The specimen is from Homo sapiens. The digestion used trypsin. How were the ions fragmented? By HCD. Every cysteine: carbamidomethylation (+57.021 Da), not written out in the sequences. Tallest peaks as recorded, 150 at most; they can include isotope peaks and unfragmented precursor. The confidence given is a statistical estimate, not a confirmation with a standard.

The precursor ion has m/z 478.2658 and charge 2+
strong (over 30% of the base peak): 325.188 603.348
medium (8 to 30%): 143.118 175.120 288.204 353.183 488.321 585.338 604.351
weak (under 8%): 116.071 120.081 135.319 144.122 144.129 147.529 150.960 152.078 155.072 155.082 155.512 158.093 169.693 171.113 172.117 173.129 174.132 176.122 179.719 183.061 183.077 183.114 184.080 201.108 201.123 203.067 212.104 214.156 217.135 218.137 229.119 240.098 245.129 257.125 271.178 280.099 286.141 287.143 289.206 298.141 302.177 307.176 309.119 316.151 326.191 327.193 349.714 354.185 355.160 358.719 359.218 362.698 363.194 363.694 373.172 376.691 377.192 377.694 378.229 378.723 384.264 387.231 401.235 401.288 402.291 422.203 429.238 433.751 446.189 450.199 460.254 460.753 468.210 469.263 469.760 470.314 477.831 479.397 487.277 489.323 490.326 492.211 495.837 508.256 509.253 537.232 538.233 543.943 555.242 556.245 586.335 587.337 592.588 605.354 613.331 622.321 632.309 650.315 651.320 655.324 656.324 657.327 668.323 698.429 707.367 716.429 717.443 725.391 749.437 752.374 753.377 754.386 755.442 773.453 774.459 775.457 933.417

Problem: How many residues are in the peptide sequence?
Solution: Length: 9 residues.

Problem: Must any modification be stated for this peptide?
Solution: Yes. Modification(s): cyclisation to pyroglutamate on the N-terminus.

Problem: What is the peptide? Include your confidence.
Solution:
1) [-17.0265]-QAGIDSLLR, 99%

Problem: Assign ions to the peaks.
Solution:
- y1, 175.12
- y2, 288.20
- y3, 401.29
- y4, 488.32
- y5, 603.35
- y5 2+, 302.18
- y6, 716.43
- y6 2+, 358.72
- y7, 773.45
- y7 2+, 387.23
- b2, 183.08
- b3, 240.10
- b4, 353.18
- b5, 468.21
- b6, 555.24
- b7, 668.32
- y1-NH3, 158.09
- y2-NH3, 271.18
- y3-NH3, 384.26
- y4-H2O, 470.31
- y5-H2O, 585.34
- y6-H2O 2+, 349.71
- y7-H2O, 755.44
- y7-H2O 2+, 378.23
- b5-H2O, 450.20
- b6-H2O, 537.23
- b7-H2O, 650.32
- a2, 155.08
- a3, 212.10
- a4, 325.19
- prec-H2O 2+, 469.26
- internal-GI-CO, 143.12
- internal-GI, 171.11
- internal-SL-CO, 173.13
- internal-SL-H2O, 183.11
- internal-SL, 201.12
- internal-DS, 203.07
- internal-ID, 229.12
- internal-GID, 286.14
- internal-IDS-H2O, 298.14
- internal-IDS, 316.15
- internal-GIDS, 373.17
- internal-IDSL, 429.24
- internal-GI-CO 13C, 144.12
- internal-GI 13C, 172.12
- internal-SL-CO 13C, 174.13
- y1 13C, 176.12
- b2 13C, 184.08
- internal-GID 13C, 287.14
- y2 13C, 289.21
- a4 13C, 326.19
- a4 13C2, 327.19
- b4 13C, 354.19
- y6 2+ 13C, 359.22
- y3 13C, 402.29
- prec-H2O 2+ 13C, 469.76
- y4 13C, 489.32
- y4 13C2, 490.33
- b6-H2O 13C, 538.23
- b6 13C, 556.25
- y5 13C, 604.35
- y5 13C2, 605.35
- b7-H2O 13C, 651.32
- y7 13C, 774.46
- y7 13C2, 775.46

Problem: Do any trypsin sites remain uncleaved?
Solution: No site was missed.

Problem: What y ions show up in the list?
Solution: y1, y2, y3, y4, y5, y6 and y7.

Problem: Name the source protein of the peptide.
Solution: Trafficking protein particle complex subunit 4 (TRAPPC4, Q9Y296), residues 163 to 171.